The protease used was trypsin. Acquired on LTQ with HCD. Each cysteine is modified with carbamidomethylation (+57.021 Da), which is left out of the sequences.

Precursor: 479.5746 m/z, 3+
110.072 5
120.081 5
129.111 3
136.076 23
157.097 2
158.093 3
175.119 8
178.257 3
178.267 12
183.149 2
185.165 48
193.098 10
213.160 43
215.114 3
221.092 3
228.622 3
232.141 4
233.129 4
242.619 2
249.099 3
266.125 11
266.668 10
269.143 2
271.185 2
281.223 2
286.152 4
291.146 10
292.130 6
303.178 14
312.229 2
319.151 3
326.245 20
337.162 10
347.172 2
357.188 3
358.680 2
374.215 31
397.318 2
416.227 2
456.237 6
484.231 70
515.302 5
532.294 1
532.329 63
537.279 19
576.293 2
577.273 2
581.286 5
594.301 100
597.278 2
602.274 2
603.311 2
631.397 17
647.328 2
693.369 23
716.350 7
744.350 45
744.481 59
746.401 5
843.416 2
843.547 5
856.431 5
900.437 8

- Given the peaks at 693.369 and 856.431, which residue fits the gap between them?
  The spacing comes out at 163.062. That corresponds to tyrosine (Y), residue mass 163.063.

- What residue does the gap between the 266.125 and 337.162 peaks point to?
  The gap equals 71.037 and corresponds to alanine (A), which has a residue mass of 71.037.

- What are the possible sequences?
  HQAFPYVGYAAGR
Probability: 99%

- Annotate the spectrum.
  110.072 Imm-H | 120.081 Imm-F | 136.076 Imm-Y | 157.097 internal VG | 158.093 y1-NH3+ | 175.119 y1+ | 193.098 internal GY-CO | 215.114 y2-NH3+ | 221.092 internal GY | 232.141 y2+ | 242.619 b4++ | 249.099 b2-NH3+ | 266.125 b2+ | 269.143 y5++ | 286.152 y3-NH3+ | 291.146 b5++ | 292.130 internal GYA | 303.178 y3+ | 319.151 b3-H2O+ | 337.162 b3+ | 347.172 internal QAF | 357.188 y4-NH3+ | 374.215 y4+ | 456.237 a4+ | 484.231 b4+ | 537.279 y5+ | 577.273 y6-NH3+ | 581.286 b5+ | 594.301 y6+ | 693.369 y7+ | 716.350 a6+ | 744.350 b6+ | 843.416 b7+ | 856.431 y8+ | 900.437 b8+
Probable second peptide in the scan: VLVANVMGR, charge 2, m/z 479.78; its peaks: 213.160 b2+ | 312.229 b3+ | 576.293 y5+ | 647.328 y6+ | 746.401 y7+